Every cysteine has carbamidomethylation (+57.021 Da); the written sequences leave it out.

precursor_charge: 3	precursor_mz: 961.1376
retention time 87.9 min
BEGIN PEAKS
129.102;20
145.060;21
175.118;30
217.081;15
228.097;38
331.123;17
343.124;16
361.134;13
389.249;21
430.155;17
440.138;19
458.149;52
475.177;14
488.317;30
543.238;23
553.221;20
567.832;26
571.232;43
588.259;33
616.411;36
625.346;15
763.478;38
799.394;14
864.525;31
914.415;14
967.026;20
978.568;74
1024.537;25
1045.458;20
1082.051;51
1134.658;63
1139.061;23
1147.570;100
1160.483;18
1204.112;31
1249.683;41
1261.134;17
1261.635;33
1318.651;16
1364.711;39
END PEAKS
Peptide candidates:
1. GSTDNLMDDIERAVDDGVNTFKVLTR (prob. 0.99)
Theoretical neutral mass: 2880.3924 Da
Explained intensity: 86%
Bonds covered: 18 of 25
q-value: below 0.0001
Protein match: T-complex protein 1 subunit theta (CCT8, P50990)
Location: 379-404
Taxon: Homo sapiens
Precursor neutral mass: 2880.391 Da
Order taken from the database: G1-S2, I10-V14, G17-V18, L24-T25
Annotated peaks:
BEGIN PEAKS
129.102;20 (n/a)
145.060;21 (b2)
175.118;30 (y1)
217.081;15 (internal-TD)
228.097;38 (b3-H2O)
331.123;17 (internal-TDN)
343.124;16 (b4-H2O)
361.134;13 (b4)
389.249;21 (y3)
430.155;17 (n/a)
440.138;19 (n/a)
458.149;52 (b5-NH3)
475.177;14 (b5)
488.317;30 (y4)
543.238;23 (n/a)
553.221;20 (n/a)
567.832;26 (y10²⁺)
571.232;43 (b6-NH3)
588.259;33 (b6)
616.411;36 (y5)
625.346;15 (y11²⁺)
763.478;38 (y6)
799.394;14 (n/a)
864.525;31 (y7)
914.415;14 (n/a)
967.026;20 (y17²⁺)
978.568;74 (y8)
1024.537;25 (y18²⁺)
1045.458;20 (n/a)
1082.051;51 (y19²⁺)
1134.658;63 (y10)
1139.061;23 (y20-NH3²⁺)
1147.570;100 (y20²⁺)
1160.483;18 (n/a)
1204.112;31 (y21²⁺)
1249.683;41 (y11)
1261.134;17 (y22²⁺)
1261.635;33 (y22²⁺+i)
1318.651;16 (y23²⁺)
1364.711;39 (y12)
END PEAKS

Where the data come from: The sample was obtained from Homo sapiens. Proteins were cut into peptides with trypsin. Measured on LTQ Orbitrap Velos (HCD).